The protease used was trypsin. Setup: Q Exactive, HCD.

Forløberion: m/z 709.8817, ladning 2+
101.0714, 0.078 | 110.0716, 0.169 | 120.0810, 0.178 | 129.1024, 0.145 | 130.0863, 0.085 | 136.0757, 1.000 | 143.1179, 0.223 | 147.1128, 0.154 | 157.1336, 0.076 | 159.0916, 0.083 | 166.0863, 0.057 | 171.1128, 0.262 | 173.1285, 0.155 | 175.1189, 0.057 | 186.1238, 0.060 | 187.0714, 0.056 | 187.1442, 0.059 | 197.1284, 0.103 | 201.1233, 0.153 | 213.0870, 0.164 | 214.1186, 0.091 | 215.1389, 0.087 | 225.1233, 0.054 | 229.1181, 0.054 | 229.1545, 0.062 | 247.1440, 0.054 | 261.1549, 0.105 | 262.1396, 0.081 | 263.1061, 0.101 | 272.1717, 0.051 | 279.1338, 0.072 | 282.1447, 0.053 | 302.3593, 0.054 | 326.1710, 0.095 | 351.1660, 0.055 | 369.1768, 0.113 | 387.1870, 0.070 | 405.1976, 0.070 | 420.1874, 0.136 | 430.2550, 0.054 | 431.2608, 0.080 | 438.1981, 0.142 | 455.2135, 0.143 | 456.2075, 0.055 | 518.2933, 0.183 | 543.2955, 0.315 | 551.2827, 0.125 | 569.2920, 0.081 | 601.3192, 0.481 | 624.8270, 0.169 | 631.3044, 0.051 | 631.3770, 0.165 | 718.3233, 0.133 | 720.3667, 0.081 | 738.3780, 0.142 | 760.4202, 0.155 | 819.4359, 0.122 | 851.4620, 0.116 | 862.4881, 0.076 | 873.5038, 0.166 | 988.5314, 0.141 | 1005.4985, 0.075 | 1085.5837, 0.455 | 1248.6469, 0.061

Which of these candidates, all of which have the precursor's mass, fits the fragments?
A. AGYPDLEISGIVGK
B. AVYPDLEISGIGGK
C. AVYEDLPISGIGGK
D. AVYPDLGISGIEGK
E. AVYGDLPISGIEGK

B, that is, AVYPDLEISGIGGK. Matched ions (b and y): 1 for A, 13 for B, 10 for C, 9 for D and 6 for E.

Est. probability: 0.99
Peak assignments:
129.1024 → y1-H2O
130.0863 → y1-NH3
136.0757 → immonium Y
143.1179 → a2
147.1128 → y1
171.1128 → b2
173.1285 → int. IS-CO
186.1238 → y2-H2O
201.1233 → int. IS
213.0870 → int. PD
229.1181 → int. DL
261.1549 → y3
326.1710 → int. PDL
387.1870 → int. EISG
431.2608 → y5
455.2135 → int. PDLE
518.2933 → y6
543.2955 → y11++
624.8270 → y12++
631.3770 → y7
760.4202 → y8
873.5038 → y9
988.5314 → y10
1085.5837 → y11
1248.6469 → y12